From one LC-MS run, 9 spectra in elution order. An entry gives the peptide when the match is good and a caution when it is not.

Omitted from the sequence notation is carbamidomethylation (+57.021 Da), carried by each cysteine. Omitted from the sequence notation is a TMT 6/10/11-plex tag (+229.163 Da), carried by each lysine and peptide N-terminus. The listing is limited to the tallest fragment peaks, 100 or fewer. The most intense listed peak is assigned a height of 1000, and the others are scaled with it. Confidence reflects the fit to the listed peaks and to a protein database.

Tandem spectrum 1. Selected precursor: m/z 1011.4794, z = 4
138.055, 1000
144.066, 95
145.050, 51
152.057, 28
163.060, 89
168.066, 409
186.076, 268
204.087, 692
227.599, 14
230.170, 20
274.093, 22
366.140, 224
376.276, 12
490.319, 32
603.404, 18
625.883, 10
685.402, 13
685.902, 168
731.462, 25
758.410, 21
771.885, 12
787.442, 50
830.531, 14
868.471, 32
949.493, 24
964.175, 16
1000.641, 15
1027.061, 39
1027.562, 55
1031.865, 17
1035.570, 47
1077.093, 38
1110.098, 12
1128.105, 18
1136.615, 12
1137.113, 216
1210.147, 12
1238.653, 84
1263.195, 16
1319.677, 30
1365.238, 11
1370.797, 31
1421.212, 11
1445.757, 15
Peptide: EASNHSSGAGLVQINK carrying about 1972 Da of N-glycan of unsettled composition, taking the precursor as the M+1 isotope peak - fairly high
Interpreted peaks:
- 138.055: oxonium HexNAc fragment
- 144.066: oxonium HexNAc fragment
- 168.066: oxonium HexNAc-2H2O
- 186.076: oxonium HexNAc-H2O
- 204.087: oxonium HexNAc
- 230.170: tag ion
- 366.140: oxonium HexHexNAc
- 376.276: y1
- 490.319: y2
- 603.404: y3
- 731.462: y4
- 758.410: Y1+++
- 830.531: y5
- 1000.641: y7
- 1035.570: Y0++
- 1137.113: Y1++
- 1210.147: Y1+Fuc++
- 1238.653: Y2++
- 1319.677: Y3++

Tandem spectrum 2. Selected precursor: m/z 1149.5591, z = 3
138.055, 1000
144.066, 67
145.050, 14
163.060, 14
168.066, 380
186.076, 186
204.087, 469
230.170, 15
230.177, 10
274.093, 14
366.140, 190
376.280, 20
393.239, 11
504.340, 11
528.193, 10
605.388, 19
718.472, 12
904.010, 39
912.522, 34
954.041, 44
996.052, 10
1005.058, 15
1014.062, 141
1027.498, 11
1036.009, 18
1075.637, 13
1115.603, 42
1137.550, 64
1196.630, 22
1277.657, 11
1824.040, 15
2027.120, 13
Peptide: YLNETQQLTQK with an N-glycan of about 1623 Da, composition not settled - fairly high
Interpreted peaks:
- 138.055: oxonium HexNAc fragment
- 144.066: oxonium HexNAc fragment
- 168.066: oxonium HexNAc-2H2O
- 186.076: oxonium HexNAc-H2O
- 204.087: oxonium HexNAc
- 230.170: tag ion
- 366.140: oxonium HexHexNAc
- 376.280: y1
- 393.239: b1
- 504.340: y2
- 528.193: oxonium Hex2HexNAc
- 605.388: y3
- 718.472: y4
- 912.522: Y0++
- 1014.062: Y1++
- 1075.637: y7
- 1115.603: Y2++
- 1196.630: Y3++
- 1277.657: Y4++
- 1824.040: Y0
- 2027.120: Y1

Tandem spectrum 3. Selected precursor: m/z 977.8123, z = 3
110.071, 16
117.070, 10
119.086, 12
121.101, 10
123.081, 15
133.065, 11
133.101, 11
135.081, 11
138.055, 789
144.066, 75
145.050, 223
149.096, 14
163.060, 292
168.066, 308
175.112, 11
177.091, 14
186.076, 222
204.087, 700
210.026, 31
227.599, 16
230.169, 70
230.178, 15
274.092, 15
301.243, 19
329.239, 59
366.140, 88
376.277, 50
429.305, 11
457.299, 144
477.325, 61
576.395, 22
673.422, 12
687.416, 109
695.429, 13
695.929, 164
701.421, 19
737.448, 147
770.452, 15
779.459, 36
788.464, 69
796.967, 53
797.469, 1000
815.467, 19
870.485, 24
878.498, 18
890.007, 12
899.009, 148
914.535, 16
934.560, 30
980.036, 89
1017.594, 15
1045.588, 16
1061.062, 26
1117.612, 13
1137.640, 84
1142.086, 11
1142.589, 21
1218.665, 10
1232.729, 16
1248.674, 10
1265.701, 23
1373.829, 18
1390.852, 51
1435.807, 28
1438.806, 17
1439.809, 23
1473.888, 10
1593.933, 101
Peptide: VQPFNVTK plus an N-glycan near 1541 Da; its composition is open - fairly high
Interpreted peaks:
- 138.055: oxonium HexNAc fragment
- 144.066: oxonium HexNAc fragment
- 168.066: oxonium HexNAc-2H2O
- 186.076: oxonium HexNAc-H2O
- 204.087: oxonium HexNAc
- 230.169: tag ion
- 301.243: a1
- 329.239: b1
- 366.140: oxonium HexHexNAc
- 376.277: y1
- 429.305: a2
- 457.299: b2
- 477.325: y2
- 576.395: y3
- 673.422: a4
- 695.929: Y0++
- 701.421: b4
- 797.469: Y1++
- 815.467: b5
- 899.009: Y2++
- 914.535: b6
- 934.560: y6
- 980.036: Y3++
- 1045.588: y7-NH3
- 1061.062: Y4++
- 1142.086: Y5++
- 1142.589: Y5++ M+1
- 1390.852: Y0
- 1593.933: Y1

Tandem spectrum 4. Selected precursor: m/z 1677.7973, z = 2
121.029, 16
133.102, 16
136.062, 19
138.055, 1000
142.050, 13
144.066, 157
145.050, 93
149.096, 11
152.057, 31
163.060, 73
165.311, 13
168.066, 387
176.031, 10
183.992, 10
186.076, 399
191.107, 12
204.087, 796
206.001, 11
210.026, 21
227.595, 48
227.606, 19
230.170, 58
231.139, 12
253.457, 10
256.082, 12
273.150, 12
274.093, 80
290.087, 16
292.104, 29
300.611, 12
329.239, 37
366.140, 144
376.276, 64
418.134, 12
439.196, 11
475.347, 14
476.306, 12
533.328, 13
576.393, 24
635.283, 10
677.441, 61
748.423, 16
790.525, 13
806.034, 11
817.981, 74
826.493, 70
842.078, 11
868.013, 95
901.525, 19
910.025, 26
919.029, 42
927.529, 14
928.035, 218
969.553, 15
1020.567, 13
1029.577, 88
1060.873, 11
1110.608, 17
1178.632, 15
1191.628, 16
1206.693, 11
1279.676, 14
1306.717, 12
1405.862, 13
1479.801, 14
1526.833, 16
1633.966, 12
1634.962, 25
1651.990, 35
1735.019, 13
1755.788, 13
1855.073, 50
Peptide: VFGSQNLTTVK with an N-glycan of about 1703 Da, composition not settled - fairly high
Interpreted peaks:
- 138.055: oxonium HexNAc fragment
- 144.066: oxonium HexNAc fragment
- 168.066: oxonium HexNAc-2H2O
- 186.076: oxonium HexNAc-H2O
- 204.087: oxonium HexNAc
- 230.170: tag ion
- 329.239: b1
- 366.140: oxonium HexHexNAc
- 376.276: y1
- 475.347: y2
- 476.306: b2
- 533.328: b3
- 576.393: y3
- 677.441: y4
- 748.423: b5
- 790.525: y5
- 826.493: Y0++
- 928.035: Y1++
- 1029.577: Y2++
- 1110.608: Y3++
- 1191.628: Y4++
- 1306.717: y10-NH3
- 1651.990: Y0
- 1855.073: Y1

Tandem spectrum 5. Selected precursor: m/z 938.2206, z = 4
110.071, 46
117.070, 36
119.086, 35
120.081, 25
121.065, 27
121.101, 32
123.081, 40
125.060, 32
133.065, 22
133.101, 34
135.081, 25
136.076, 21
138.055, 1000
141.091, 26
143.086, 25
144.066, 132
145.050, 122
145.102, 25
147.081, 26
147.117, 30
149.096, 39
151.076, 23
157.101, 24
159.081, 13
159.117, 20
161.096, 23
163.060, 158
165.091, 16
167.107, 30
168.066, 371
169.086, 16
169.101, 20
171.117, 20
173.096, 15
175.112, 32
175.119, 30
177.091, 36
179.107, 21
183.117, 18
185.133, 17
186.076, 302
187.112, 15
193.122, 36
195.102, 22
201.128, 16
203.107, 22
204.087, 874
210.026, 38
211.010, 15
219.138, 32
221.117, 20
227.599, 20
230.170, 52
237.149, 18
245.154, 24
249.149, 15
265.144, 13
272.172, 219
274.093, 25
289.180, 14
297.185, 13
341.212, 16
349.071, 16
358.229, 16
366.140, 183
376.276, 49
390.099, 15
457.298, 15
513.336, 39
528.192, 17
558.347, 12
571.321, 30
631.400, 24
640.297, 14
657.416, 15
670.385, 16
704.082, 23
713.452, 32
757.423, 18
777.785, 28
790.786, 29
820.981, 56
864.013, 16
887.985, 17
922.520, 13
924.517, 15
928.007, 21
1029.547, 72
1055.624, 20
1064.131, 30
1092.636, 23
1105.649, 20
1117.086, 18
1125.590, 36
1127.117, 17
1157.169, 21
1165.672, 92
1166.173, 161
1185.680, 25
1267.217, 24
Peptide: QVTVTTLNTN[Glycan:HexNAc4Hex5]ISIHK - fairly high
Mods: an N-glycan of composition HexNAc4Hex5 on N10
Monoisotopic mass: 3748.8281 Da
Taxon: Mus musculus
Interpreted peaks:
- 110.071: immonium H
- 138.055: oxonium HexNAc fragment
- 144.066: oxonium HexNAc fragment
- 168.066: oxonium HexNAc-2H2O
- 186.076: oxonium HexNAc-H2O
- 204.087: oxonium HexNAc
- 230.170: tag ion
- 358.229: b1
- 366.140: oxonium HexHexNAc
- 376.276: y1
- 457.298: b2
- 513.336: y2
- 528.192: oxonium Hex2HexNAc
- 558.347: b3
- 657.416: b4
- 713.452: y4
- 1064.131: Y0++
- 1165.672: Y1++
- 1166.173: Y1++ M+1
- 1267.217: Y2++

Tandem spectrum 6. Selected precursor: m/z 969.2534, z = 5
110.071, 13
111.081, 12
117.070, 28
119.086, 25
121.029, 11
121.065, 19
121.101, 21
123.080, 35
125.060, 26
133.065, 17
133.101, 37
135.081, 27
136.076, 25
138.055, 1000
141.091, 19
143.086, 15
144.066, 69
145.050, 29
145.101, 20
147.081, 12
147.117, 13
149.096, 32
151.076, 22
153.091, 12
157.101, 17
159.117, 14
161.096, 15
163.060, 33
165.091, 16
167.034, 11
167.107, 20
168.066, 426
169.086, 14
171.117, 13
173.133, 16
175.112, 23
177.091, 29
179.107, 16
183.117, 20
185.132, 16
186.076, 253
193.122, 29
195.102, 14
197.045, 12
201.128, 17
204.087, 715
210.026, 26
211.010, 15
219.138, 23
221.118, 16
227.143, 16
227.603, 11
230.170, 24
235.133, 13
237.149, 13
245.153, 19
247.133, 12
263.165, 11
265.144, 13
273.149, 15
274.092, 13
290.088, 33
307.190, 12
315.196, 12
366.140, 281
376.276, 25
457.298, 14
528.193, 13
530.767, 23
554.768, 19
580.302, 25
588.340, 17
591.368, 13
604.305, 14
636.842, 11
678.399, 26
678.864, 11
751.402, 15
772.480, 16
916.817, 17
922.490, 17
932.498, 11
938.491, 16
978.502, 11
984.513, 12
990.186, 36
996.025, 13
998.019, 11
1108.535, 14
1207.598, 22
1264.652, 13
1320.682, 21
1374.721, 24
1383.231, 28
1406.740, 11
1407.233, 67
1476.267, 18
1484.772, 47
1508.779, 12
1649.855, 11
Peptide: NIMYENNVITIDLMQNSSQK with an N-glycan of about 2029 Da, composition not settled - fairly high
Interpreted peaks:
- 136.076: immonium Y
- 138.055: oxonium HexNAc fragment
- 144.066: oxonium HexNAc fragment
- 168.066: oxonium HexNAc-2H2O
- 186.076: oxonium HexNAc-H2O
- 204.087: oxonium HexNAc
- 230.170: tag ion
- 366.140: oxonium HexHexNAc
- 376.276: y1
- 457.298: b2
- 528.193: oxonium Hex2HexNAc
- 588.340: b3
- 591.368: y3
- 678.399: y4
- 751.402: b4
- 938.491: Y0+++
- 1108.535: b7
- 1207.598: b8
- 1320.682: b9
- 1374.721: y10-H2O
- 1407.233: Y0++
- 1508.779: Y1++
- 1649.855: b12

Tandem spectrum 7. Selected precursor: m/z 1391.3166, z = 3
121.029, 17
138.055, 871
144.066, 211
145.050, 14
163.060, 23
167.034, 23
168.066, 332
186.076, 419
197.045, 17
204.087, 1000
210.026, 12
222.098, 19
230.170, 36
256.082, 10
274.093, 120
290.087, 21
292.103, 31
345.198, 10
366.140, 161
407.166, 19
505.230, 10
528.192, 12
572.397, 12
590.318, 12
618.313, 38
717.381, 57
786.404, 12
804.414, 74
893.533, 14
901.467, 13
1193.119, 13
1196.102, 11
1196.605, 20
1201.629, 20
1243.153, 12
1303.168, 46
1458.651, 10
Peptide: DCLVSPPFSYNGTYKPV with an N-glycan of about 1769 Da, composition not settled, taking the precursor as the M+1 isotope peak - fairly high
Interpreted peaks:
- 138.055: oxonium HexNAc fragment
- 144.066: oxonium HexNAc fragment
- 168.066: oxonium HexNAc-2H2O
- 186.076: oxonium HexNAc-H2O
- 204.087: oxonium HexNAc
- 230.170: tag ion
- 345.198: b1
- 366.140: oxonium HexHexNAc
- 505.230: b2
- 528.192: oxonium Hex2HexNAc
- 572.397: y3
- 590.318: a3
- 618.313: b3
- 717.381: b4
- 786.404: b5-H2O
- 804.414: b5
- 893.533: y6
- 901.467: b6
- 1201.629: Y0++
- 1303.168: Y1++

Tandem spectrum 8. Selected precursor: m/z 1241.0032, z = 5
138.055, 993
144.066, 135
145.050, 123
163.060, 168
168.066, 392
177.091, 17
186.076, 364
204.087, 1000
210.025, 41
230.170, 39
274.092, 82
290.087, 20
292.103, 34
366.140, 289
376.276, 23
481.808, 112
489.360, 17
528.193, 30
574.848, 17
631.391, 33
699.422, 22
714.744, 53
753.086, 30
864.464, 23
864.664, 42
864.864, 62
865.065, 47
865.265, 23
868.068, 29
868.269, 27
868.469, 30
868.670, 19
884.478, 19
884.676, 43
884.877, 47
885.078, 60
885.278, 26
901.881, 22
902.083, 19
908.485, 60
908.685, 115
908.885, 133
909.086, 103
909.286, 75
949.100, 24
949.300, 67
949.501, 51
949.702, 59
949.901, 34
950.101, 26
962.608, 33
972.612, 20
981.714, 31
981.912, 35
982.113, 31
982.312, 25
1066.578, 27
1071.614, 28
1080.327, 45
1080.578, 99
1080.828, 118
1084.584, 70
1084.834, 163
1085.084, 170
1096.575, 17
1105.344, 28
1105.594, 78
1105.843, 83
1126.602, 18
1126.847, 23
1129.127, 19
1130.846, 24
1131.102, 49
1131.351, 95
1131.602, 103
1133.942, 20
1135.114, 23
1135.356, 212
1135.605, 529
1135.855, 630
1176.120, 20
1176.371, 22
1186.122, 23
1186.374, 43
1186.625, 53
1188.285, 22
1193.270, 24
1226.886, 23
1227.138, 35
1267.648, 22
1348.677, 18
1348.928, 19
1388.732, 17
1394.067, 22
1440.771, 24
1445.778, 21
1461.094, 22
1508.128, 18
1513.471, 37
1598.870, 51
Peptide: FKLDWLGNCSGLNDDSYGYREGKPCIIIK with an N-glycan of about 1865 Da, composition not settled, taking the precursor as the M+1 isotope peak - fairly high
Interpreted peaks:
- 138.055: oxonium HexNAc fragment
- 144.066: oxonium HexNAc fragment
- 168.066: oxonium HexNAc-2H2O
- 186.076: oxonium HexNAc-H2O
- 204.087: oxonium HexNAc
- 230.170: tag ion
- 366.140: oxonium HexHexNAc
- 376.276: y1
- 481.808: b4++
- 489.360: y2
- 528.193: oxonium Hex2HexNAc
- 574.848: b5++
- 631.391: b6++
- 714.744: y14+++
- 753.086: y15+++
- 908.485: Y1^5
- 908.685: Y1^5 M+1
- 908.885: Y1^5 M+2
- 909.086: Y1^5 M+3
- 949.100: Y2^5
- 949.300: Y2^5 M+1
- 949.501: Y2^5 M+2
- 949.702: Y2^5 M+3
- 962.608: b4
- 972.612: y6
- 1071.614: y14++
- 1084.584: Y0++++
- 1084.834: Y0++++ M+1
- 1085.084: Y0++++ M+2
- 1129.127: y15++
- 1135.356: Y1++++
- 1135.605: Y1++++ M+1
- 1135.855: Y1++++ M+2
- 1186.122: Y2++++
- 1186.374: Y2++++ M+1
- 1186.625: Y2++++ M+2
- 1445.778: Y0+++
- 1513.471: Y1+++

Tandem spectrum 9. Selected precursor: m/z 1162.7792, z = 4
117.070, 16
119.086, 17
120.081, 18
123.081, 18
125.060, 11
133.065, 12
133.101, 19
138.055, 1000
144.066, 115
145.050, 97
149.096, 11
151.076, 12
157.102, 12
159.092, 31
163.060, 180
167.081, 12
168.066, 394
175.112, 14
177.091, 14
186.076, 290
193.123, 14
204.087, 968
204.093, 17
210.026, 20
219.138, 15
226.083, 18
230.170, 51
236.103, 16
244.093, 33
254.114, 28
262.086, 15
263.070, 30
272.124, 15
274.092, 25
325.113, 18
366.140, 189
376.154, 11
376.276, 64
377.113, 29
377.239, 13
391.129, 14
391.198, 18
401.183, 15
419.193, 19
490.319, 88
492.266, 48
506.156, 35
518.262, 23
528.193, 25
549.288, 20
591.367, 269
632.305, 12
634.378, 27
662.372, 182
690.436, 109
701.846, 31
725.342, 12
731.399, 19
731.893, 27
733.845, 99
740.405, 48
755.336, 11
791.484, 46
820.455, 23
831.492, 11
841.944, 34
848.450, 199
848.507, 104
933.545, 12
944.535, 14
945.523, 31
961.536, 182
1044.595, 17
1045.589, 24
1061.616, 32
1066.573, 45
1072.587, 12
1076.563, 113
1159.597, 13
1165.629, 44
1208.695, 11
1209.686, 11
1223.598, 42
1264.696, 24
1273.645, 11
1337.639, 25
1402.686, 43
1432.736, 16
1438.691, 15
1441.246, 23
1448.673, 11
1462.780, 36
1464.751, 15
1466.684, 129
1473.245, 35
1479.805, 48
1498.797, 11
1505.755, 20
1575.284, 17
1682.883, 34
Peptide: none found

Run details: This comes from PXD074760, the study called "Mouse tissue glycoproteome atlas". Origin (species): Mus musculus. RIPA lysis, acetone precipitation, reduction/alkylation, trypsin digestion, TMT11plex labelling per tissue (5 male, 5 female, pooled reference), ZIC-HILIC glycopeptide enrichment; nanoLC on Aurora column, Orbitrap Exploris 240, positive DDA, stepped HCD for glycopeptides. Sample details: strain: C57BL/6N; material: small intestine; extract: glycopeptide enriched (ZIC-HILIC); sex: 5 male and 5 female mice plus pooled reference in one TMT set. Protein digestion was performed with trypsin. Instrument = Orbitrap Exploris 240; fragmentation = HCD.